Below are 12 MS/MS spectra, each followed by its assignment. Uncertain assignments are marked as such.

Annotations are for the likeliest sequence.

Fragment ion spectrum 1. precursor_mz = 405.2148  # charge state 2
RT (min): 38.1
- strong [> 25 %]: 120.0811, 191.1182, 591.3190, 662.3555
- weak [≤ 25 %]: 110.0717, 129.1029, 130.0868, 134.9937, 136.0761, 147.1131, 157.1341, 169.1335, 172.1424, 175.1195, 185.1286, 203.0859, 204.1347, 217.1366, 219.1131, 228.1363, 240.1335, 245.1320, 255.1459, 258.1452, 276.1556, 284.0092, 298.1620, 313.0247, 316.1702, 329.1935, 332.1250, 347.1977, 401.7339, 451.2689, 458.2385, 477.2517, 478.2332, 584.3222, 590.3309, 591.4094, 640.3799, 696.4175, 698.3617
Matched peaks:
147.1131  y1
276.1556  y2
478.2332  y4
591.3190  y5
662.3555  y6
219.1131  b2
129.1029  y1-18
130.0868  y1-17
258.1452  y2-18
191.1182  a2
157.1341  internal AL-28
185.1286  internal AL
203.0859  internal MA
217.1366  internal LM-28
245.1320  internal LM
316.1702  internal ALM
120.0811  immonium F
Proposed sequence: FALMAQ[Deamidated]K (prob. 99%)

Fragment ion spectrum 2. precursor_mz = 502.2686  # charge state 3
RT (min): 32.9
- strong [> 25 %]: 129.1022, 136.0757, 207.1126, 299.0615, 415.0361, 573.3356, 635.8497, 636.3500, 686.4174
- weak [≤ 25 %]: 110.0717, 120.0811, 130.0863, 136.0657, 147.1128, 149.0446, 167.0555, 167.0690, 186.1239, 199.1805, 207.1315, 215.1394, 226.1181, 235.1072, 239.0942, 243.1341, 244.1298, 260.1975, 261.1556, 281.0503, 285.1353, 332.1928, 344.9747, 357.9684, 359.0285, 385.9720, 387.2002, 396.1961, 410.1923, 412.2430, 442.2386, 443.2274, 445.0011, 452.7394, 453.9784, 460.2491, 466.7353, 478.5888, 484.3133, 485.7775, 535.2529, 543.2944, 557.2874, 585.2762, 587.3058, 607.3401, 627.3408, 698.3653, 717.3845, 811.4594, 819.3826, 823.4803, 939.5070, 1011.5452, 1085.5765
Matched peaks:
147.1128  y1
261.1556  y2
332.1928  y3
460.2491  y4
573.3356  y5
686.4174  y6
823.4803  y7
412.2430  y7^2+
485.7775  y8^2+
1085.5765  y9
543.2944  y9^2+
607.3401  y10^2+
635.8497  y11^2+
717.3845  y12^2+
478.5888  y12^3+
235.1072  b2
535.2529  b5
819.3826  b7
410.1923  b7^2+
466.7353  b8^2+
587.3058  b10^2+
129.1022  y1-18
130.0863  y1-17
244.1298  y2-17
442.2386  y4-18
443.2274  y4-17
627.3408  y11-17^2+
207.1126  a2
186.1239  internal GK
285.1353  internal FH
110.0717  immonium H
120.0811  immonium F
136.0757  immonium Y
636.3500  y11^2+ iso1
Proposed sequence: AYGKDFHLIQANK (prob. 99%)

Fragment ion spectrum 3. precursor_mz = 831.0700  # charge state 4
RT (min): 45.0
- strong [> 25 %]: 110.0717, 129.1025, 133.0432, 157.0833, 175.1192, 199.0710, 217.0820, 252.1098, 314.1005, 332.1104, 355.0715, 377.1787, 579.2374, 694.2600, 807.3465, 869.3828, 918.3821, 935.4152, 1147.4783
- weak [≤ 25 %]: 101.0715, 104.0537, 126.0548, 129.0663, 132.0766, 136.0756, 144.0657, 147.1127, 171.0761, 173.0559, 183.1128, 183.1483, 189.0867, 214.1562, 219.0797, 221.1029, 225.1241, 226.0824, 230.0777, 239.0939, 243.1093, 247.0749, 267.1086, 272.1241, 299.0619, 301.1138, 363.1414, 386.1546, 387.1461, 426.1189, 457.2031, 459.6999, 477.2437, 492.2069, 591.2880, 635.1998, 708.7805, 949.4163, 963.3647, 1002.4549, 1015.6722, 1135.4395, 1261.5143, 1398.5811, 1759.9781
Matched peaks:
175.1192  y1
377.1787  y3
492.2069  y4
579.2374  y5
694.2600  y6
807.3465  y7
935.4152  y8
1147.4783  y10
1261.5143  y11
1398.5811  y12
869.3828  y15^2+
949.4163  y16^2+
217.0820  b2
332.1104  b3
635.1998  b6
918.3821  y8-17
459.6999  y8-17^2+
1135.4395  y19-17^2+
199.0710  b2-18
314.1005  b3-18
189.0867  a2
173.0559  internal DG
219.0797  internal DM-28
230.0777  internal DN
247.0749  internal DM
252.1098  internal HN
267.1086  internal EH
272.1241  internal DGV
301.1138  internal GDQ
477.2437  internal PLEH
591.2880  internal PLEHN
101.0715  immonium Q
104.0537  immonium M
110.0717  immonium H
133.0432  immonium C(cam)
Proposed sequence: DTDMDGVGDQC[Carbamidomethyl]DNC[Carbamidomethyl]PLEHNPDQLDSDSDR picked at isotope +1 (prob. 60%); alternatively DTDMDGVGDQC[Carbamidomethyl]DN[Deamidated]C[Carbamidomethyl]PLEHNPDQLDSDSDR (prob. 15%); alternatively DTDMDGVGDQ[Deamidated]C[Carbamidomethyl]DNC[Carbamidomethyl]PLEHNPDQLDSDSDR (prob. 15%)

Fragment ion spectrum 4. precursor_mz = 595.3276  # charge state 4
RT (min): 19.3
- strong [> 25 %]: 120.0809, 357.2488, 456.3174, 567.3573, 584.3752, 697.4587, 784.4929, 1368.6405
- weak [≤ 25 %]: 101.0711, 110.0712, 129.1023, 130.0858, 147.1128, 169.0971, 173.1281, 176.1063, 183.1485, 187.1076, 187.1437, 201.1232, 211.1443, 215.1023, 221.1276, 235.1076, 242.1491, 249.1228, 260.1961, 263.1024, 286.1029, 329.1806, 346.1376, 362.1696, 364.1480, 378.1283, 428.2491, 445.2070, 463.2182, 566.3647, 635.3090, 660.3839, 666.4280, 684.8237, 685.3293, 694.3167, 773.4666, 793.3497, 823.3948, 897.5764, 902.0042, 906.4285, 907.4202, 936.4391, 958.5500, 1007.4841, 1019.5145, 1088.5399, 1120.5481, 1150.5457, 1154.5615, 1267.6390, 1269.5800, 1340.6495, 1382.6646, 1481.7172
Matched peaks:
147.1128  y1
260.1961  y2
357.2488  y3
456.3174  y4
584.3752  y5
697.4587  y6
784.4929  y7
897.5764  y8
902.0042  y16^2+
958.5500  y17^2+
215.1023  b2
362.1696  b3
463.2182  b4
1150.5457  b10
1368.6405  b12
684.8237  b12^2+
1481.7172  b13
129.1023  y1-18
130.0858  y1-17
445.2070  b4-18
187.1076  a2
1340.6495  a12
173.1281  internal LS-28
183.1485  internal PL-28
201.1232  internal LS
211.1443  internal PL
221.1276  internal FT-28
235.1076  internal DF-28
242.1491  internal LQ
249.1228  internal FT
263.1024  internal DF
329.1806  internal SLQ
346.1376  internal DFT-18
364.1480  internal DFT
428.2491  internal SLQV
101.0711  immonium Q
120.0809  immonium F
685.3293  b12^2+ iso1
Proposed sequence: VDFTLSSERDFALLSLQVPLK (prob. 99%)

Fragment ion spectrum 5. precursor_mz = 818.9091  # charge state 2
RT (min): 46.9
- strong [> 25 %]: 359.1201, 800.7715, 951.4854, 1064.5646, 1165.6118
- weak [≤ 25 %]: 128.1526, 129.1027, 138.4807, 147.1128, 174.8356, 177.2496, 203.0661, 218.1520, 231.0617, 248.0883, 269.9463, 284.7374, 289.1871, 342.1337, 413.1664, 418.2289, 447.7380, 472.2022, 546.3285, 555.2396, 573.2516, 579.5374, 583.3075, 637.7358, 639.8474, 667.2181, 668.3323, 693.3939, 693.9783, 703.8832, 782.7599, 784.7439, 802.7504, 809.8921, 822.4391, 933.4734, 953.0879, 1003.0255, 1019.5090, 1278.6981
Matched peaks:
147.1128  y1
218.1520  y2
289.1871  y3
418.2289  y4
546.3285  y5
693.3939  y6
822.4391  y7
951.4854  y8
1064.5646  y9
1165.6118  y10
583.3075  y10^2+
1278.6981  y11
639.8474  y11^2+
703.8832  y12^2+
231.0617  b2
359.1201  b3
472.2022  b4
573.2516  b5
129.1027  y1-18
933.4734  y8-18
555.2396  b5-18
668.3323  b6-18
203.0661  a2
809.8921  parent-18^2+
Proposed sequence: DDQITLEEFKEAAK (prob. 99%)

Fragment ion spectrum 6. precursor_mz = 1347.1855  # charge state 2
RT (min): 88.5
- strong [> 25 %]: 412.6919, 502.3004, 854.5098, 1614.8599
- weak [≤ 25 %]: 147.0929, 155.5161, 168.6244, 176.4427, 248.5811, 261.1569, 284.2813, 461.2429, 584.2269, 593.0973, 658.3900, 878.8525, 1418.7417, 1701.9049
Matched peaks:
261.1569  y2
502.3004  y4
658.3900  y6
854.5098  y8
1418.7417  y13
1614.8599  y15
1701.9049  y16
461.2429  internal SPLY
Proposed sequence: NSSSGVSPLYSPVSFC[Carbamidomethyl]GIPVGVLQNK (prob. 90%)

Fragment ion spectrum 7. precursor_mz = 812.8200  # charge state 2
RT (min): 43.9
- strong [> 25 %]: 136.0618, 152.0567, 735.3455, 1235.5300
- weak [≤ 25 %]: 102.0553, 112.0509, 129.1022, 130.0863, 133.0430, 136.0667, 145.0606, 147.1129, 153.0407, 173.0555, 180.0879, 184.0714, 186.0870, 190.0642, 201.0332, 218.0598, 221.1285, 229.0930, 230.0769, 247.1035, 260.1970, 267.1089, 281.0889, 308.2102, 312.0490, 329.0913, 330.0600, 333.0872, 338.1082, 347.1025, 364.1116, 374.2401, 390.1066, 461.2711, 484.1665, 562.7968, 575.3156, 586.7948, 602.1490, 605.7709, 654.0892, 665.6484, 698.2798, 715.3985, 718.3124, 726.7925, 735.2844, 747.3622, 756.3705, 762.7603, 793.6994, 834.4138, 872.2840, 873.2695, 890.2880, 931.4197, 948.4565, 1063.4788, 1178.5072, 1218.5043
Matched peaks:
147.1129  y1
260.1970  y2
374.2401  y3
461.2711  y4
575.3156  y5
735.3455  y6
834.4138  y7
948.4565  y8
1063.4788  y9
1178.5072  y10
1235.5300  y11
698.2798  y12^2+
726.7925  y13^2+
173.0555  b1
230.0769  b2
390.1066  b3
890.2880  b8
129.1022  y1-18
130.0863  y1-17
718.3124  y6-17
931.4197  y8-17
1218.5043  y11-17
872.2840  b8-18
873.2695  b8-17
145.0606  a1
190.0642  internal GC[Carbamidomethyl]-28
218.0598  internal GC[Carbamidomethyl]
333.0872  internal C[Carbamidomethyl]GD
102.0553  immonium E
133.0430  immonium C(cam)
Proposed sequence: [Carbamyl]-EGC[Carbamidomethyl]GDDNVC[Carbamidomethyl]NSNLK (prob. 99%)

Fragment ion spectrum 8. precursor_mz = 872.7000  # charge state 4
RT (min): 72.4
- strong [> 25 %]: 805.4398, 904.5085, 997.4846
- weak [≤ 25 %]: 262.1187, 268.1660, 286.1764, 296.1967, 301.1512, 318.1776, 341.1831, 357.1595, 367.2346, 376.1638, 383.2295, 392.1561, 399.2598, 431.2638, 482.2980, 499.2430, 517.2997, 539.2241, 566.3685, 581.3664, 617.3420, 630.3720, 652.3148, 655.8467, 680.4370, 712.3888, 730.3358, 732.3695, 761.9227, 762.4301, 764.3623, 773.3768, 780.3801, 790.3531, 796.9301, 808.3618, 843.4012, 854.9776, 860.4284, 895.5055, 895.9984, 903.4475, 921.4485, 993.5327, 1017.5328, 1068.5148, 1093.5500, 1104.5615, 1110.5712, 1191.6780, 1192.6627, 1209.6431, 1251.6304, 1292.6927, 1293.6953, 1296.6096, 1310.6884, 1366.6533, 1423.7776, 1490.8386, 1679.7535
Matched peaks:
318.1776  y3
431.2638  y4
617.3420  y5
732.3695  y6
860.4284  y7
997.4846  y8
499.2430  y8^2+
1110.5712  y9
1209.6431  y10
1310.6884  y11
655.8467  y11^2+
1423.7776  y12
712.3888  y12^2+
761.9227  y13^2+
805.4398  y14^2+
854.9776  y15^2+
904.5085  y16^2+
301.1512  y3-17
843.4012  y7-17
1093.5500  y9-17
796.9301  y14-17^2+
895.5055  y16-18^2+
895.9984  y16-17^2+
268.1660  internal VVS-18
286.1764  internal VVS
399.2598  internal VSVL
762.4301  y13^2+ iso1
Proposed sequence: [Carbamyl]-TKPREEQYNSTFRVVSVLTVLHQDWLNGK (prob. 90%)

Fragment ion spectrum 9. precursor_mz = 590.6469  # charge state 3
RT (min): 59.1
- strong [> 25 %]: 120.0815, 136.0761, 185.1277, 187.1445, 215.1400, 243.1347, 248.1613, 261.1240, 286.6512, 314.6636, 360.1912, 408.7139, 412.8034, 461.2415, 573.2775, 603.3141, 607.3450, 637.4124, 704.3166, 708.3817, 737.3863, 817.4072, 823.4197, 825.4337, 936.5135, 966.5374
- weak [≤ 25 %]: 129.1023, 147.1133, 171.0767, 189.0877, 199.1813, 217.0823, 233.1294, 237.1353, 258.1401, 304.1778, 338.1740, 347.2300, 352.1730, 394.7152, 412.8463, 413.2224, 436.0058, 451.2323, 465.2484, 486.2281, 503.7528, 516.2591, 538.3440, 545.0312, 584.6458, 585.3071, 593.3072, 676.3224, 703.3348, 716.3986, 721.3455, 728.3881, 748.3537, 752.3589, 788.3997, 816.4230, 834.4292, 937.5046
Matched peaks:
147.1133  y1
248.1613  y2
347.2300  y3
607.3450  y5
304.1778  y5^2+
823.4197  y7
936.5135  y8
721.3455  b7
834.4292  b8
129.1023  y1-18
516.2591  b5-17
258.1401  b5-18^2+
573.2775  b6-17
286.6512  b6-18^2+
703.3348  b7-18
704.3166  b7-17
352.1730  b7-18^2+
816.4230  b8-18
817.4072  b8-17
408.7139  b8-18^2+
584.6458  parent-18^3+
189.0877  internal N[Deamidated]T-28
217.0823  internal N[Deamidated]T
233.1294  internal PY-28
261.1240  internal PY
360.1912  internal PYV
461.2415  internal TPYV
136.0761  immonium Y
Proposed sequence: QGPLHGMLIN[Deamidated]TPYVTK (prob. 99%)

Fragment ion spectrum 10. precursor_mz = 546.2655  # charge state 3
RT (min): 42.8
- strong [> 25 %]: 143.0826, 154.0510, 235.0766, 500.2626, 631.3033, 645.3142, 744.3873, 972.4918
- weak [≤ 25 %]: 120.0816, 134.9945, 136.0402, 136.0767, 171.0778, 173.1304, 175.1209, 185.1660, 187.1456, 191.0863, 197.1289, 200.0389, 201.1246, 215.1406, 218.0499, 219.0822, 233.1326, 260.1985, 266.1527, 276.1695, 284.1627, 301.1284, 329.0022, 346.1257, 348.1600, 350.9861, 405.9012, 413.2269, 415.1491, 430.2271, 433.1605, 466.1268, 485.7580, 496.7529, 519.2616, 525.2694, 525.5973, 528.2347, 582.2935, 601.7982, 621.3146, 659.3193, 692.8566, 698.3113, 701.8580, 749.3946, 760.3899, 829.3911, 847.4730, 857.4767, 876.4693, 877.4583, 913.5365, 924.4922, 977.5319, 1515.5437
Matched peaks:
175.1209  y1
276.1695  y2
413.2269  y3
500.2626  y4
631.3033  y5
744.3873  y6
857.4767  y7
972.4918  y8
601.7982  y10^2+
645.3142  y11^2+
701.8580  y12^2+
235.0766  b2
348.1600  b3
692.8566  y12-18^2+
171.0778  b2-64
284.1627  b3-64
173.1304  internal LS-28
191.0863  internal MS-28
201.1246  internal LS
219.0822  internal MS
346.1257  internal TED
433.1605  internal STED
Proposed sequence: SM[Oxidation]LSTEDLLMSHTR (prob. 99%)

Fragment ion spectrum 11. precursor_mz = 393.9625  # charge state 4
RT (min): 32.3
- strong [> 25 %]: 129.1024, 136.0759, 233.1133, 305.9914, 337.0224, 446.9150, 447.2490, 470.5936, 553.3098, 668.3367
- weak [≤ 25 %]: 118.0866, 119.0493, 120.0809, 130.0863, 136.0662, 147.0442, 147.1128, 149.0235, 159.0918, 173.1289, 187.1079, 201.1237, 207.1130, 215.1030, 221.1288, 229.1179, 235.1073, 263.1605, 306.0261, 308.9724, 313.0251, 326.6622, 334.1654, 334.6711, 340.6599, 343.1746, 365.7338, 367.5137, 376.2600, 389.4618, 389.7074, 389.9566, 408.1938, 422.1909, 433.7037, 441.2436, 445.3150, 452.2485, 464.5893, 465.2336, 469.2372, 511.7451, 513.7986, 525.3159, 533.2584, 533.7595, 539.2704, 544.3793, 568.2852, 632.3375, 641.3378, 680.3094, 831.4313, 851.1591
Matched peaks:
147.1128  y1
445.3150  y4
544.3793  y5
365.7338  y6^2+
446.9150  y11^3+
470.5936  y12^3+
235.1073  b2
422.1909  b7^2+
129.1024  y1-18
130.0863  y1-17
207.1130  a2
389.4618  parent-18^4+
389.7074  parent-17^4+
343.1746  internal GRE
136.0759  immonium Y
159.0918  immonium W
389.9566  parent-17^4+ iso1
447.2490  y11^3+ iso1
Proposed sequence: YAGREEHWVGLKK (prob. 99%)

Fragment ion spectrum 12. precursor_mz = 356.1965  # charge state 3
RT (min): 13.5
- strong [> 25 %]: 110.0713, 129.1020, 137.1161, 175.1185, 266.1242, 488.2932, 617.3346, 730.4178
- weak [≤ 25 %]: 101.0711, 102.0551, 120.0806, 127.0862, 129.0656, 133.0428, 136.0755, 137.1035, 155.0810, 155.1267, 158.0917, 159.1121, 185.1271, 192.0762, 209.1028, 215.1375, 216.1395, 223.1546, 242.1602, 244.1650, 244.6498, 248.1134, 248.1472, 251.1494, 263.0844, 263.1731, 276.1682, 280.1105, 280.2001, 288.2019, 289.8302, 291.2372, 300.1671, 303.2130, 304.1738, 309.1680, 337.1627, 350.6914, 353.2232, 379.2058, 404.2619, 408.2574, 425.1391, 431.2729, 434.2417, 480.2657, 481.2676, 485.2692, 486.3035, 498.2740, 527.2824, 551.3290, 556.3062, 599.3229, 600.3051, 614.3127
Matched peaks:
175.1185  y1
303.2130  y2
431.2729  y4
216.1395  y4^2+
488.2932  y5
244.6498  y5^2+
617.3346  y6
309.1680  y6^2+
730.4178  y7
434.2417  y8^2+
289.8302  y8^3+
498.2740  y10^2+
129.0656  b2
337.1627  b4
158.0917  y1-17
600.3051  y6-17
101.0711  a2
209.1028  internal AH
223.1546  internal HL-28
251.1494  internal HL
266.1242  internal GAH
379.2058  internal GAHL
110.0713  immonium H
Proposed sequence: AGAHLQ[Deamidated]GGAKR (prob. 99%)

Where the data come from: Taxon: Homo sapiens. Protease: trypsin. Precursors were fragmented using HCD.